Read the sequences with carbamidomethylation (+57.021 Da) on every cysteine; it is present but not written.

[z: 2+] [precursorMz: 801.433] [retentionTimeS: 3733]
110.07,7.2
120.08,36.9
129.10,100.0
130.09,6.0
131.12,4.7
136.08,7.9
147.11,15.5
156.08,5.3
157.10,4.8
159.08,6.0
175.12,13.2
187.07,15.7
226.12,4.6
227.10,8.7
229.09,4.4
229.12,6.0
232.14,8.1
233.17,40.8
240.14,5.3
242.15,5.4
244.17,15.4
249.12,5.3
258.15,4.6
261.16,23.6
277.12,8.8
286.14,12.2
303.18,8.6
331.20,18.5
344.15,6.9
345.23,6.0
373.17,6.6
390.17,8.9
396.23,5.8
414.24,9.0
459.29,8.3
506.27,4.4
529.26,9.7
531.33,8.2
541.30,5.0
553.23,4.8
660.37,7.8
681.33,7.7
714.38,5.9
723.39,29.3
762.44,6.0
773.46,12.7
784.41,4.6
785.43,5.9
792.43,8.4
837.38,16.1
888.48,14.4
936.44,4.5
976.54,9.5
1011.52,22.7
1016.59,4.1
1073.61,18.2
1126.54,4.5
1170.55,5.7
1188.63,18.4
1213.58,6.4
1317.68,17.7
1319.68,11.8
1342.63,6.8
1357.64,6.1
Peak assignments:
y1 +R	175.12
y2 +G	232.14
y3 +I	345.23
y5 +SV	531.33
y6 +E	660.37
y7 +I	773.46
y8 +D	888.48
y10 +GK	1073.61
y11 +D	1188.63
y12 +E	1317.68
y13^2 +K	723.39
b2 +GV	157.10
b4 +KE	414.24
b5 +D	529.26
b7 +GK	714.38
b4-H2O	396.23
a2	129.10
p-H2O^2	792.43
int DI	229.12
int KE-H2O	240.14
int KE	258.15
int KED	373.17
Ranking:
#1 GVKEDGKDIESVIGR, probability 99%
Mods: none
Elemental formula: C67H116N20O25
Share of listed intensity explained: 43%
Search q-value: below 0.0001
Source protein: MICOS complex subunit MIC60 (MIC60, Q5A044)
Precursor neutral mass: 1600.851 Da
Stretches of unproven order: G1-V2, G6-K7, S11-V12
Likely interfering peptide: LFESDPEYYKPSK/2 at m/z 801.89, with y1 147.11, b2 261.16, y3 331.20, y4 459.29, y8 1011.52, y9 1126.54, y10 1213.58, y11 1342.63

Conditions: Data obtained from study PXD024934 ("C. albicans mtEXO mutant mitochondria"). The sample under study is from Candida albicans. Sample conditions: material: isolated mitochondria; extract: FASP trypsin digest. The proteins were cleaved with trypsin. How were the spectra acquired? On LTQ Orbitrap Elite, using HCD.